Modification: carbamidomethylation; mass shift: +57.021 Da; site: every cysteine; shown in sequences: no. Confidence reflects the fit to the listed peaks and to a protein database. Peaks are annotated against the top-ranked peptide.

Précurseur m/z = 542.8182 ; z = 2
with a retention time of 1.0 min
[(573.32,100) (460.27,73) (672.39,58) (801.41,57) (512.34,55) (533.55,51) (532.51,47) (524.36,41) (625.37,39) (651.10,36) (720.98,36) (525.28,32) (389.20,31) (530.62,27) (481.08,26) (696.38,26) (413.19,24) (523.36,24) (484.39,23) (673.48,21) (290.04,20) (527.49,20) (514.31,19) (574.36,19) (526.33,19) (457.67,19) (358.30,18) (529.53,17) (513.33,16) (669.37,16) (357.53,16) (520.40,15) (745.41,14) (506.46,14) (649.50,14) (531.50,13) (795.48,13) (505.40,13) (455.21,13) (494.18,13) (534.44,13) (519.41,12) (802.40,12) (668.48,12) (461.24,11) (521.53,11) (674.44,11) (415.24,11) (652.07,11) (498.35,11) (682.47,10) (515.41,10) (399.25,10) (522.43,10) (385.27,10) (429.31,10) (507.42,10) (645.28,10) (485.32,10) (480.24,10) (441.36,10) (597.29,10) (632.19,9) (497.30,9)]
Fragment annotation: 290.04 y_2, 385.27 a_4, 389.20 y_3, 413.19 b_4, 460.27 y_4, 461.24 y_4 M+1, 512.34 b_5, 513.33 b_5 M+1, 533.55 parent-H2O++, 573.32 y_5, 574.36 y_5 M+1, 625.37 b_6, 672.39 y_6, 673.48 y_6 M+1, 696.38 b_7, 795.48 b_8, 801.41 y_7, 802.40 y_7 M+1
Ranking:
* LGIEVIAVDR | 0.99
Chemical formula: C48H85N13O15; Monoisotopic mass: 1083.6288 Da; Matched intensity: 45%; Cleavages seen: 6 of 9; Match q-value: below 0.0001; Precursor neutral mass: 1083.622 Da; Residues the ladder does not order: L1-I3, D9-R10

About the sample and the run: The study profiles the proteome of Salmonella enterica serovar Typhimurium cells infected with the giant phage SPN3US. It compares them with an uninfected culture at 20 minutes post infection. Each sample's gel lane was cut into six slices that were analysed separately. Digestion: trypsin. These spectra were measured on LTQ Orbitrap Velos. The fragment scans are low resolution (about ±0.5 m/z).